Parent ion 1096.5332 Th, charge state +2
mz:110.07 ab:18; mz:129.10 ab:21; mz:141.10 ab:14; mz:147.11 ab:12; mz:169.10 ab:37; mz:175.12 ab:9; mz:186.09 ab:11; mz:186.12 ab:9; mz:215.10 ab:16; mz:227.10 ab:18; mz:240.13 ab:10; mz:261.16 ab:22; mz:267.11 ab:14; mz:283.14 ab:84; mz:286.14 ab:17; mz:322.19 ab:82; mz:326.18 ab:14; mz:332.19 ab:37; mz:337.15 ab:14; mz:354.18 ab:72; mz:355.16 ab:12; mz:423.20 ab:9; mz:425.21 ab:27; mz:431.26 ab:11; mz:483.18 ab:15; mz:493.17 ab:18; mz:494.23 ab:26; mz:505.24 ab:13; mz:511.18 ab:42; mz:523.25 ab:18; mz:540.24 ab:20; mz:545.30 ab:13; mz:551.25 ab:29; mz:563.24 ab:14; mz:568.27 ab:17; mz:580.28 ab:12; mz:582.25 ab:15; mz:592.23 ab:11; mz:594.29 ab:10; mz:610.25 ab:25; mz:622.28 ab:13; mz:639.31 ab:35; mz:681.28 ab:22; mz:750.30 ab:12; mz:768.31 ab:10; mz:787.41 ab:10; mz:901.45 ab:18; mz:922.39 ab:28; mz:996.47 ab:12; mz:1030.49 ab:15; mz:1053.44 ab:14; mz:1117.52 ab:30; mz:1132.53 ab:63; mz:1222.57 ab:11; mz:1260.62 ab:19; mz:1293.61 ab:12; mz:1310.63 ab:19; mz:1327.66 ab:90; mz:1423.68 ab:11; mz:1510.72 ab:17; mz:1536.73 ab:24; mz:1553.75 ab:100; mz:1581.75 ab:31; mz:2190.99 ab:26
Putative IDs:
1. VDAPANAPEPLSENNQNVANK	high, 99%
Formula: C91H146N28O35 | Share of listed intensity explained: 48% | Bond coverage: 14 of 20 | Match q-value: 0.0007 | Protein's organism: Spodoptera frugiperda | Measured neutral mass: 2191.052 Da
Fragment ions: 147.11 = y1 | 261.16 = y2 | 332.19 = y3 | 431.26 = y4 | 545.30 = y5 | 787.41 = y7 | 901.45 = y8 | 1030.49 = y9 | 1117.52 = y10 | 1327.66 = y12 | 1553.75 = y14 | 215.10 = b2 | 286.14 = b3 | 568.27 = b6 | 639.31 = b7 | 129.10 = y1-H2O | 1310.63 = y12-NH3 | 1536.73 = y14-NH3 | 551.25 = b6-NH3 | 622.28 = b7-NH3 | 240.13 = internal APA | 283.14 = internal PAN | 354.18 = internal APAN | 355.16 = internal DAPA | 580.28 = internal PANAPE

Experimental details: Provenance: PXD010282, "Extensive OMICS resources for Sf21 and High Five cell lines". Species listed for the study: Spodoptera frugiperda and Trichoplusia ni. Sample conditions: strain: Sf21; material: cells; extract: tryptic peptides, high pH reversed-phase prefractionated; method: MaxQuant Andromeda peak list, HCD FTMS. For digestion, trypsin was used. Fragment peaks have been charge-reduced to 1+ wherever their charge could be determined.